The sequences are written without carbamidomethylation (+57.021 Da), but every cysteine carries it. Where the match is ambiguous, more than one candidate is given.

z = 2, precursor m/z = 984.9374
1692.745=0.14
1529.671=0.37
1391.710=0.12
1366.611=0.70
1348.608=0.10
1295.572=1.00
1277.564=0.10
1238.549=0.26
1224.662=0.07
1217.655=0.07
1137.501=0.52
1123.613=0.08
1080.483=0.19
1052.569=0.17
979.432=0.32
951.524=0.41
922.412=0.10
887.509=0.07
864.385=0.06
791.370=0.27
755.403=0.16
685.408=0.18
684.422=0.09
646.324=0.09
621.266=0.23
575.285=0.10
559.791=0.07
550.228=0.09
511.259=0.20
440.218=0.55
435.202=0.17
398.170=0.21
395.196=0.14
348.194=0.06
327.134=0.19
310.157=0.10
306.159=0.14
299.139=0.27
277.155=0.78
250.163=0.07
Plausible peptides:
  YLYYAGTGTGMGIADEMR, probability 90%
Formula: C86H129N21O28S2; Mass error: -7.9 ppm; Matched intensity: 75%; Neutral mass: 1967.860 Da; Residues whose order the peaks leave open: Y1-L2, G12-I13, M17-R18
Matched peaks: 277.155: b2; 299.139: internal YY-CO; 306.159: y2; 327.134: internal YY; 398.170: internal YYA; 435.202: y3; 440.218: b3; 511.259: internal LYYA; 550.228: y4; 621.266: y5; 791.370: y7; 922.412: y8; 979.432: y9; 1080.483: y10; 1137.501: y11; 1238.549: y12; 1277.564: y13-H2O; 1295.572: y13; 1366.611: y14; 1529.671: y15; 1692.745: y16

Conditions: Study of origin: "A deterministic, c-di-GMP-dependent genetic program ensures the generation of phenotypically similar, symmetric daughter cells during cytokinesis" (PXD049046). The analysed material came from Myxococcus xanthus. Recorded for this sample: material: cells; treatment: biotin 100 µM and cephalexin 35 µg/ml; time: 4 h; medium: 1% CTT liquid medium; extract: streptavidin enrichment of biotinylated proteins, on-bead tryptic digest. The protease used was trypsin. MS/MS on Orbitrap Exploris 480, fragmentation by HCD.